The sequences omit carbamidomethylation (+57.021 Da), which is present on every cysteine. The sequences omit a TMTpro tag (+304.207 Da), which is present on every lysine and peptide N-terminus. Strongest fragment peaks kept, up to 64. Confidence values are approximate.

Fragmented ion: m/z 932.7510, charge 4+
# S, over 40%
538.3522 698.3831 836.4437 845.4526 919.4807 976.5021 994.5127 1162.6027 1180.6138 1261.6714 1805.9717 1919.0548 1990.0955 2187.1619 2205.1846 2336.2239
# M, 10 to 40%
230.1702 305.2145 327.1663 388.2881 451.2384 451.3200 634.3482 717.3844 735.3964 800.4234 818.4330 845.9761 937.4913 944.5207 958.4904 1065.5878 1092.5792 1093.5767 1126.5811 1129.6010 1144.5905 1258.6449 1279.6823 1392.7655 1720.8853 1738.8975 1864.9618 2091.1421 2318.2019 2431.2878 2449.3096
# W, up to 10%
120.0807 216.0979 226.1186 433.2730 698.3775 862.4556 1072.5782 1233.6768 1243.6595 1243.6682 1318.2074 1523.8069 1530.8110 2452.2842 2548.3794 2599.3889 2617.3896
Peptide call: QNSTTTGVSVIMNTALDKEGQVFCSK [secure]
PTMs: only the fixed ones | Monoisotopic mass: 3726.9742 Da | Mass error: +0.2 ppm | Share of listed intensity explained: 87% | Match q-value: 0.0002
Labelled peaks: 1162.60 b9-H2O; 845.45 y4; 976.50 b7-H2O; 1261.67 b10-H2O; 2336.22 y15; 994.51 b7; 2205.18 y14; 1919.05 y11; 698.38 y3; 1180.61 b9; 1805.97 y10; 1990.10 y12; 919.48 b6-H2O; 836.44 b5; 538.35 y2; 2187.16 y14-H2O; 2449.31 y16; 1392.77 b11; 2091.14 y13; 1093.58 b8; 2318.20 y15-H2O; 1279.68 b10; 937.49 b6; 735.40 b4; 845.98 y9 2+; 944.52 y5; 1129.60 y7; 451.32 y1; 818.43 b5-H2O; 2431.29 y16-H2O; 634.35 b3; 1720.89 b14-H2O; 1258.64 y8; 1738.90 b14; 717.38 b4-H2O; 1065.59 a8; 305.21 intact tag; 120.08 imm. F; 2617.39 y18-H2O; 433.27 b1; 1523.81 b12; 2548.38 y17; 1318.21 y18 2+; 216.10 int NT; 2599.39 b19; 1072.58 y6

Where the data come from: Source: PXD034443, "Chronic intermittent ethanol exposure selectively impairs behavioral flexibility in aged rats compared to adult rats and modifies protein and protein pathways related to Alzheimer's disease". Species: Rattus norvegicus. Experimental condition: material: hippocampus; time: aged (70 weeks old at start); tmt mix: ethanol gavage and water gavage rats; fraction: 9. Proteins were digested with trypsin. These spectra were measured on Q Exactive HF.